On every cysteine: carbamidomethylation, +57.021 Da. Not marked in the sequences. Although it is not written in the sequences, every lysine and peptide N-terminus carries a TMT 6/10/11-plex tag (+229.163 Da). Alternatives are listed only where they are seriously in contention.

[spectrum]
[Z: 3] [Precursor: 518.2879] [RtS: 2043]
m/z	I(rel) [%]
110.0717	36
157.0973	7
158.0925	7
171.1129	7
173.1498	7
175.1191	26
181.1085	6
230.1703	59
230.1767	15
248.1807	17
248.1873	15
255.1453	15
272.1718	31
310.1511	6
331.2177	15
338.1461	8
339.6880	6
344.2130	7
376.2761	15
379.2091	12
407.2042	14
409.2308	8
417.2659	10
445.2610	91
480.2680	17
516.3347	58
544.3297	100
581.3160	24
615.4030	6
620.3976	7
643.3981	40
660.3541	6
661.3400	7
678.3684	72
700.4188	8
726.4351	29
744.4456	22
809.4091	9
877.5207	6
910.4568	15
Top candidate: TNVVTMPTAHPR (confidence 0.99)
Modified residues: only the fixed ones
Monoisotopic mass: 1551.8394 Da
Precursor mass error: +1.6 ppm
Bond coverage: 11 of 11
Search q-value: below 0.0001
From protein: Treacle protein (TCOF1, Q13428)
Position in protein: 1019-1030
Taxon: Homo sapiens
Observed mass: 1551.842 Da
Fragment ions: 544.3297 (b3) | 445.2610 (b2) | 678.3684 (y6) | 230.1703 (cleaved tag) | 516.3347 (a3) | 643.3981 (b4) | 110.0717 (immonium H) | 272.1718 (y2) | 726.4351 (b5-H2O) | 175.1191 (y1) | 581.3160 (y5) | 744.4456 (b5) | 480.2680 (y4) | 331.2177 (b1) | 255.1453 (y2-NH3) | 910.4568 (y8) | 407.2042 (int(PTAH)) | 417.2659 (a2) | 809.4091 (y7) | 409.2308 (y3) | 661.3400 (y6-NH3) | 158.0925 (y1-NH3) | 310.1511 (int(TAH)) | 339.6880 (y6 2+) | 615.4030 (a4) | 660.3541 (y6-H2O)

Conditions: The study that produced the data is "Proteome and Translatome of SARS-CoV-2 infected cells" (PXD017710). The sample was prepared from Homo sapiens. Sample details: run type: fraction series; material: cells; fraction: 6. Protease used: trypsin. Fragmentation: HCD; instrument: Q Exactive HF.